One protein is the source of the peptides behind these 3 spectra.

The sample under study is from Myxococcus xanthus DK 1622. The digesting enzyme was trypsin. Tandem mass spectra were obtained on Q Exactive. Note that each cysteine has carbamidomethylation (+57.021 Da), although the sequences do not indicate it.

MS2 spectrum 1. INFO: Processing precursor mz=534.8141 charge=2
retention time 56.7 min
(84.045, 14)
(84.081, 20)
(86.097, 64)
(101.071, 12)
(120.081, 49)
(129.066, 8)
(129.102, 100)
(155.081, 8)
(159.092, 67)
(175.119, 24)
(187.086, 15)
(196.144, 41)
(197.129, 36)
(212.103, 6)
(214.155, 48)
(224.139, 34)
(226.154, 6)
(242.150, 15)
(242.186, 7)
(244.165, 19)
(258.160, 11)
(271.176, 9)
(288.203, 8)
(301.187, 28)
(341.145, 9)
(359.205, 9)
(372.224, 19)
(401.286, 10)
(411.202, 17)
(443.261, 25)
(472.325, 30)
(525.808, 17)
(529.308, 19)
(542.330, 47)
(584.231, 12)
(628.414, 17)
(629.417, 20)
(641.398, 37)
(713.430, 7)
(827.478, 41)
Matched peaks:
244.165 → y2 +PK
301.187 → y3 +G
372.224 → y4 +A
443.261 → y5 +A
542.330 → y6 +V
641.398 → y7 +V
827.478 → y8 +W
242.150 → b2 +QL
129.102 → y1-H2O
226.154 → y2-H2O
224.139 → b2-H2O
411.202 → b3-NH3
101.071 → a1
214.155 → a2
525.808 → p-H2O^2
129.066 → internal AG
155.081 → internal GP
84.045 → immonium Q-NH3
84.081 → immonium K-NH3
86.097 → immonium L/I
159.092 → immonium W
Peptide call: QLWVVAAGPK
Match probability: 99%

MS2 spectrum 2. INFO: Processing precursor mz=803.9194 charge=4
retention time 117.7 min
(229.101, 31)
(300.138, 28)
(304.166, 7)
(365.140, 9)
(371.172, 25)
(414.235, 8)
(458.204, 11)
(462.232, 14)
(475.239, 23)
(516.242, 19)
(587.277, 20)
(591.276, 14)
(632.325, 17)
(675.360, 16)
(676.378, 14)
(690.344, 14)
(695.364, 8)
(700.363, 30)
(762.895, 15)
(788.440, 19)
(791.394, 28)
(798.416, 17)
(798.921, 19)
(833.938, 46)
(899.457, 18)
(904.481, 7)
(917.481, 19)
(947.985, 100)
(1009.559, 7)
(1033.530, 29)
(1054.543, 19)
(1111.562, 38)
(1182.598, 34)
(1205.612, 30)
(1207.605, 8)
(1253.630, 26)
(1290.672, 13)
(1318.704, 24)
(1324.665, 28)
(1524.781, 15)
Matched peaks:
475.239 → y3 +WNR
675.360 → y5 +TV
788.440 → y6 +L
917.481 → y7 +E
1054.543 → y8 +H
1111.562 → y9 +G
1182.598 → y10 +A
1253.630 → y11 +A
1324.665 → y12 +A
1524.781 → y14 +SL
762.895 → y14^2
798.416 → y15^2 +A
833.938 → y16^2 +A
899.457 → y17^2 +M
947.985 → y18^2 +P
632.325 → y18^3
676.378 → b6
1205.612 → b12
1318.704 → b13 +L
229.101 → internal PM
300.138 → internal PMA
304.166 → internal VGF
371.172 → internal PMAA
458.204 → internal PMAAS
798.921 → y15^2 iso1
Peptide call: MKVGFIGLGNMGLPMAASLAAAGHELTVWNR
Match probability: 99%

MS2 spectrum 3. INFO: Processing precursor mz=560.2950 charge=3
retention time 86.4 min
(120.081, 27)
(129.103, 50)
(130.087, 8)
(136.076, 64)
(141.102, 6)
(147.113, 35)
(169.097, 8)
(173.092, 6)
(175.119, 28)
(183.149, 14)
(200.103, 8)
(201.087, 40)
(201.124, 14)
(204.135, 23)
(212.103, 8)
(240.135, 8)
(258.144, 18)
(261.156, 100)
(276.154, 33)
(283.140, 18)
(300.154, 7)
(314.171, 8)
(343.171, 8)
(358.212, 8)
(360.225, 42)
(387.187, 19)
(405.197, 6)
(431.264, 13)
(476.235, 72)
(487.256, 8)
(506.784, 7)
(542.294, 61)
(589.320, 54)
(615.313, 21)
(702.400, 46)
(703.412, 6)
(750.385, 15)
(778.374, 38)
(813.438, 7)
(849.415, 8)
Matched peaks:
147.113 → y1 +K
276.154 → y2 +E
405.197 → y3 +E
476.235 → y4 +A
589.320 → y5 +I
702.400 → y6 +L
169.097 → b2 +AP
615.313 → b6
778.374 → b7 +Y
849.415 → b8 +A
129.103 → y1-H2O
130.087 → y1-NH3
258.144 → y2-H2O
387.187 → y3-H2O
813.438 → y7-NH3
141.102 → a2
750.385 → a7
173.092 → internal AE-CO
200.103 → internal AQ
201.087 → internal AE
314.171 → internal IAE
358.212 → internal PIF
487.256 → internal PIFE
120.081 → immonium F
136.076 → immonium Y
Peptide call: APIFEGYAQLIAEEK
Match probability: 99%

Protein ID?
3-hydroxyisobutyrate dehydrogenase family protein (MXAN_4748, Q1D363).

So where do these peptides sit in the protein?
MKVGFIGLGNMGLPMAASLAAAGHELTVWNR (1-31), QLWVVAAGPK (131-140), APIFEGYAQLIAEEK (213-227).

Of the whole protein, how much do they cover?
Covered residues: 56/296 (19%).